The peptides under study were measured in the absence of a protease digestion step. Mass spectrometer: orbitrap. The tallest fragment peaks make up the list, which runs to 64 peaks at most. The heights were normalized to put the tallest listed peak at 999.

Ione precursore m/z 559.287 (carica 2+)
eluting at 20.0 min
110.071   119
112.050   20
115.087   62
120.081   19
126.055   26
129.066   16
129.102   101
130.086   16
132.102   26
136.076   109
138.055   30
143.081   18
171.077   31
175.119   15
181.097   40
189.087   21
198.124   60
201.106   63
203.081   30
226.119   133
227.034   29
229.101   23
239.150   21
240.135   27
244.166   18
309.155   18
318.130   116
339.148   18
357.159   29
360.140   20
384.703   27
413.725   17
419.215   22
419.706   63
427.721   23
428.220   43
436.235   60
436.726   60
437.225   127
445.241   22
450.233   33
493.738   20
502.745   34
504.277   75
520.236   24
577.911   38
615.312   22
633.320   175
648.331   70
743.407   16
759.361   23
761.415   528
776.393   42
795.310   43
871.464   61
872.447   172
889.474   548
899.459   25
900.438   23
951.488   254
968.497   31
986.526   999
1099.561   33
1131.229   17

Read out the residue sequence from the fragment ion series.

A precursor at m/z 559.287 with charge 2+ means a neutral mass of 1116.559 Da.

y series, C-terminal residue first, counted from water plus a proton (19.018):
y1 132.102: +113.084 = L/I
y(n) 504.277: +372.175 = maybe W + W
y(n) 633.320: +129.043 = E
y(n) 761.415: +128.095 = K
y(n) 889.474: +128.059 = Q
y(n) 986.526: +97.052 = P
Last y ion to MH+: 131.04 = M

Beginning at a proton (1.007), read the b ions from the N-terminus:
b2 229.101: +228.094 = a gap consistent with D + L/I, or E + V, or M + P, or N + N
b3 357.159: +128.058 = Q

So far the sequence reads MPQKE[372.175]L, with masses in place of the unread parts. Each L may be isoleucine.

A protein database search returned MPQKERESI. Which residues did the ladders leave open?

RES accounts for the 372.175 gap (calc. 372.176).
Its calculated mass is 1116.560 Da, and the precursor gives 1116.559.

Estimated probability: 0.99
Matched peaks: y1 (132.102) | int(PQ-CO) (198.124) | a2 (201.106) | int(PQ) (226.119) | b2 (229.101) | b3-H2O (339.148) | b3 (357.159) | y7-H2O 2+ (436.235) | y7-NH3 2+ (436.726) | y7 2+ (445.241) | b8 2+ (493.738) | y4 (504.277) | y5-H2O (615.312) | y5 (633.320) | y6-H2O (743.407) | y6 (761.415) | y7-H2O (871.464) | y7-NH3 (872.447) | y7 (889.474) | y8 (986.526)